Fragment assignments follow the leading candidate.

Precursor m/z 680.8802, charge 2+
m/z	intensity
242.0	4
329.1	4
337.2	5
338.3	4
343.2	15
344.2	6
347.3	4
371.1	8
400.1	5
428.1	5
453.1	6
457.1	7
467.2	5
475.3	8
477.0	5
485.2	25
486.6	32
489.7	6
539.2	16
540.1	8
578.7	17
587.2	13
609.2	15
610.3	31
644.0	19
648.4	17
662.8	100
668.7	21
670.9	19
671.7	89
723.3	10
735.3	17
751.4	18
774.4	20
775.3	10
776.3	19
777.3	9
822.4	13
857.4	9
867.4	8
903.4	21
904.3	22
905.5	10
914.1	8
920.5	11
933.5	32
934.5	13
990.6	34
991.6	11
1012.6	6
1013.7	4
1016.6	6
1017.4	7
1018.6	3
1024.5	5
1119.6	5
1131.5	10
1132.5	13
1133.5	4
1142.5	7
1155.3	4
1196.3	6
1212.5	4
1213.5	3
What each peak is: 337.2 [y3 +VGR[Label:13C(6)]] | 539.2 [y5 +SD] | 610.3 [y6 +A] | 723.3 [y7 +L] | 933.5 [y9 +PL] | 467.2 [y9++] | 990.6 [y10 +G] | 1119.6 [y11 +E] | 242.0 [b3 +AGI] | 371.1 [b4 +E] | 428.1 [b5 +G] | 751.4 [b8 +PLL] | 822.4 [b9 +A] | 1024.5 [b11 +SD] | 343.2 [a4] | 400.1 [a5] | 671.7 [prec-H2O++] | 934.5 [y9 iso1] | 991.6 [y10 iso1]
Peptide call: AGIEGPLLASDVGR[Label:13C(6)] (firm)
Modifications: a heavy SILAC label on R14
Formula: C52[13C]6H99N17O20
Intensity explained: 36%
Backbone bonds with an ion: 7 of 13
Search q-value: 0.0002
Protein: Protein SON (SON, P18583)
Residues: 1750-1763
Precursor neutral mass: 1359.746 Da

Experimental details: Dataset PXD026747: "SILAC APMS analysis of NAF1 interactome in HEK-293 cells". Taxon: Homo sapiens. Affinity purification of GFP-tagged H/ACA RNP proteins (NAF1, NHP2, GAR1) from inducible HEK293 cells with SILAC labelling against control cells without the tagged protein. The aim is to map the interactome and the assembly intermediates of box H/ACA RNPs. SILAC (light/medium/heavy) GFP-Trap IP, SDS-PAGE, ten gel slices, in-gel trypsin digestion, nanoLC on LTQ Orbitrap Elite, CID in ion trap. The peptides result from digestion with trypsin. Run on LTQ Orbitrap Elite. Expect fragment mass errors of up to 0.5 m/z.